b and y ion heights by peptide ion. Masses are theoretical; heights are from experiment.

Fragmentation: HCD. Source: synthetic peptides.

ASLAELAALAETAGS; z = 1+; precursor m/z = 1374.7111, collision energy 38
159.076 12 b2
163.071 3 y2
272.160 91 b3
343.198 89 b4
472.240 78 b5
585.324 74 b6
656.361 100 b7
727.398 46 b8
840.483 8 b9

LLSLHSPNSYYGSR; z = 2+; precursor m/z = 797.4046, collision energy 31
175.119 6 y1
227.175 27 b2
314.207 23 b3
319.172 6 y3
472.217 2 y8^2
482.236 5 y4
515.733 2 y9^2
564.350 16 b5
584.263 30 y10^2
640.805 5 y11^2
645.299 3 y5
651.382 15 b6
684.321 13 y12^2
732.331 6 y6
740.863 5 y13^2
846.374 4 y7
943.427 100 y8
1030.459 97 y9
1167.518 47 y10
1280.602 5 y11
1367.634 15 y12

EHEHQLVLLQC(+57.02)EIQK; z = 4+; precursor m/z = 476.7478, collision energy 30
147.113 20 y1
267.109 5 b2
275.171 15 y2
331.138 11 b5^2
339.168 4 y5^2
387.680 53 b6^2
388.255 23 y3
437.214 100 b7^2
493.756 72 b8^2
517.298 25 y4
533.210 4 b4
550.298 18 b9^2
614.328 5 b10^2
661.269 11 b5
677.329 53 y5
774.353 21 b6
805.387 7 y6
873.421 42 b7
986.505 26 b8
1099.589 3 b9

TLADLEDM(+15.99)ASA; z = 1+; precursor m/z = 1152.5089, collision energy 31
215.139 53 b2
286.176 29 b3
401.203 100 b4
510.186 19 y5
514.287 34 b5
643.330 30 b6
758.357 53 b7
905.392 25 b8

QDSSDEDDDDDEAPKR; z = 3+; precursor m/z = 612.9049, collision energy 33
175.119 51 y1
200.637 10 y3^2
236.156 17 y4^2
244.093 22 b2
300.677 15 y5^2
358.190 12 y6^2
400.267 100 y3
415.704 21 y7^2
471.304 72 y4
473.217 17 y8^2
530.731 19 y9^2
588.244 39 y10^2
600.346 45 y5
652.766 22 y11^2
710.279 46 y12^2
715.373 34 y6
753.795 16 y13^2
797.311 25 y14^2
830.400 36 y7
945.427 12 y8
1060.454 11 y9
1175.481 14 y10

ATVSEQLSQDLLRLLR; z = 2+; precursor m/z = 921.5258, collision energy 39
173.092 40 b2
175.119 100 y1
272.160 6 b3
288.203 15 y2
359.193 16 b4
401.287 26 y3
488.235 7 b5
513.825 4 y8^2
613.883 12 y10^2
616.294 13 b6
670.472 4 y5
677.912 38 y11^2
729.378 5 b7
742.433 9 y12^2
783.556 56 y6
785.949 23 y13^2
835.483 16 y14^2
886.007 11 y15^2
898.583 5 y7
1026.642 5 y8
1059.495 3 b10
1113.674 15 y9
1172.579 3 b11
1226.758 9 y10
1354.817 5 y11
1441.765 12 b13
1554.849 7 b14
1570.891 6 y13
1667.933 10 b15

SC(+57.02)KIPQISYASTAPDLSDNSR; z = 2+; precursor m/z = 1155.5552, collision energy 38
175.119 25 y1
248.070 100 b2
262.151 9 y2
376.194 69 y3
489.249 66 b4
491.221 9 y4
578.253 7 y5
691.337 80 y6
903.417 24 y8
974.454 17 y9
1075.501 17 y10
1162.533 17 y11
1233.571 17 y12
1396.634 11 y13
1483.666 24 y14
1596.750 9 y15
1821.861 41 y17

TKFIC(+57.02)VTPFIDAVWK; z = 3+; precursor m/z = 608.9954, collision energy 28
147.113 3 y1
230.150 8 b2
325.670 8 b5^2
333.192 11 y2
366.208 2 y6^2
375.204 5 b6^2
377.218 3 b3
425.728 26 b7^2
432.261 3 y3
474.255 5 b8^2
488.269 73 y8^2
490.302 7 b4
503.298 9 y4
538.792 12 y9^2
618.325 20 y5
650.333 16 b5
731.409 30 y6
749.401 27 b6
850.449 21 b7
878.477 19 y7
975.530 100 y8
1076.578 7 y9
1094.570 5 b9
1175.646 1 y10

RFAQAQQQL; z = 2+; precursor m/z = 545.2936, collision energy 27
132.102 8 y1
252.140 4 b4^2
260.160 17 y2
287.658 11 b5^2
304.177 4 b2
351.688 20 b6^2
375.214 12 b3
388.219 8 y3
415.717 27 b7^2
479.746 24 b8^2
503.272 50 b4
516.278 2 y4
574.310 48 b5
587.315 2 y5
702.368 100 b6
786.410 1 y7
830.427 65 b7
958.485 13 b8

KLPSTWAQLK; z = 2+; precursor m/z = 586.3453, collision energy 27
147.113 2 y1
242.186 22 b2
260.197 2 y2
456.751 2 b8^2
459.293 2 y4
465.756 60 y8^2
522.298 10 y9^2
645.372 3 y5
746.420 5 y6
833.452 5 y7
912.494 3 b8
930.504 100 y8
1025.578 2 b9
1043.588 10 y9

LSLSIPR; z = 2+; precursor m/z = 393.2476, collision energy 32
175.119 7 y1
201.123 24 b2
272.172 24 y2
401.239 9 b4
472.288 81 y4
585.372 79 y5
672.404 100 y6

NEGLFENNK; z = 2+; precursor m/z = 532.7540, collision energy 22
147.113 1 y1
244.093 50 b2
261.156 3 y2
301.114 24 b3
375.199 7 y3
414.198 17 b4
475.733 6 y8^2
504.241 16 y4
561.267 3 b5
651.310 60 y5
690.309 2 b6
764.394 13 y6
821.415 100 y7
950.458 3 y8

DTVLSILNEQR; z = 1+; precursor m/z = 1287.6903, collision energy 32
175.119 28 y1
217.082 4 b2
303.178 44 y2
316.150 15 b3
429.234 20 b4
432.220 5 y3
516.266 16 b5
546.263 7 y4
629.350 4 b6
659.347 6 y5
742.435 5 b7
772.431 4 y6
859.463 7 y7
972.547 4 y8
985.520 6 b9
1071.616 4 y9
1172.663 100 y10